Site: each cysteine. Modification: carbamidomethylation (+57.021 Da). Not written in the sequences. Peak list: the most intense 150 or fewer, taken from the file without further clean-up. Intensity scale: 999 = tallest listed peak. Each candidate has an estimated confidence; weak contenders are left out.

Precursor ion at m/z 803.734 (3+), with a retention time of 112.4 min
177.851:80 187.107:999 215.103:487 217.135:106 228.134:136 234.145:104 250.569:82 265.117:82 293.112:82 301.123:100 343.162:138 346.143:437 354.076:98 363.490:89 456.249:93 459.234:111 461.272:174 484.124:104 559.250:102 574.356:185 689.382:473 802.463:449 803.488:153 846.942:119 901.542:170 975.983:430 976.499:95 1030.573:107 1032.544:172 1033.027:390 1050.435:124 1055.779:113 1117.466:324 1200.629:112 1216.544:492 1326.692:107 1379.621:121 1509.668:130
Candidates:
1. DVMLEEERDVYEVLDLNISK (99%)
Modified residues: none; Molecular formula: C104H169N25O38S; Monoisotopic mass: 2408.1781 Da; Share of listed intensity explained: 69%; Bonds covered: 12 of 19; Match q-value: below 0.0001
Peak identities: y2 (234.145), y4 (461.272), y5 (574.356), y6 (689.382), y8 (901.542), y9 (1030.573), y14²⁺ (846.942), y16²⁺ (975.983), y17²⁺ (1032.544), b2 (215.103), b3 (346.143), b4 (459.234), b9 (1117.466), b9²⁺ (559.250), b10 (1216.544), b11 (1379.621), a2 (187.107), internal-LN (228.134), internal-YE-CO (265.117), internal-YE (293.112), internal-DLN (343.162)

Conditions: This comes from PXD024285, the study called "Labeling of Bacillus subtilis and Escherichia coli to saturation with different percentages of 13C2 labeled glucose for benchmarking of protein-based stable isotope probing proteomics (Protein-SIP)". The study covers Escherichia coli and Bacillus subtilis subsp. subtilis 6051-HGW. Experimental condition: strain: ATCC 6051; material: cells; medium: Bacillus minimal medium with glucose; treatment: glucose-2-13C labeling; dose: 0% 13C2 glucose (natural abundance). Proteins were subjected to digestion with trypsin. Spectra were acquired by HCD fragmentation; the instrument was Q Exactive Plus.